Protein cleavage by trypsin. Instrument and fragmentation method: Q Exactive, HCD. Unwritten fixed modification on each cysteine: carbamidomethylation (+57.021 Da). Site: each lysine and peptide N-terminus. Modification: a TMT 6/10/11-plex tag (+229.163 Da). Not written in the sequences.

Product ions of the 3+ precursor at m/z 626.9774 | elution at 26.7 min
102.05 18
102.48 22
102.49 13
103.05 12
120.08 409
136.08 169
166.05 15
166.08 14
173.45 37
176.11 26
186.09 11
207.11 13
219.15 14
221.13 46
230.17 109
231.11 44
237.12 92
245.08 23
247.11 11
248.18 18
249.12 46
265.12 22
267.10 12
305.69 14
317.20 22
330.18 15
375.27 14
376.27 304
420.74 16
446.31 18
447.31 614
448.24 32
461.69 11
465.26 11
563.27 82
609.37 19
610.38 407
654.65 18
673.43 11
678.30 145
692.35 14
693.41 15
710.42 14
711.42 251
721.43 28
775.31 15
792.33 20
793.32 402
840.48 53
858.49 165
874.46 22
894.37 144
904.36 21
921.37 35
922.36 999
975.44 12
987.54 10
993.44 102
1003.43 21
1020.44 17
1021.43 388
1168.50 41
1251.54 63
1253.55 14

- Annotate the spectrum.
  376.27 is y1, 447.31 is y2, 610.38 is y3, 305.69 is y3 2+, 711.42 is y4, 858.49 is y5, 317.20 is b1, 448.24 is b2, 563.27 is b3, 678.30 is b4, 793.32 is b5, 922.36 is b6, 1021.43 is b7, 1168.50 is b8, 693.41 is y4-H2O, 840.48 is y5-H2O, 420.74 is y5-H2O 2+, 775.31 is b5-H2O, 904.36 is b6-H2O, 1003.43 is b7-H2O, 1251.54 is b9-H2O, 894.37 is a6, 993.44 is a7, 221.13 is internal-FT-CO, 231.11 is internal-FT-H2O, 237.12 is internal-TY-CO, 245.08 is internal-DE, 247.11 is internal-TY-H2O, 249.12 is internal-FT, 265.12 is internal-TY, 102.05 is imm. E, 120.08 is imm. F, 136.08 is imm. Y, 230.17 is cleaved tag

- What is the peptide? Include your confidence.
  SMDDDEVFTYAK [99%]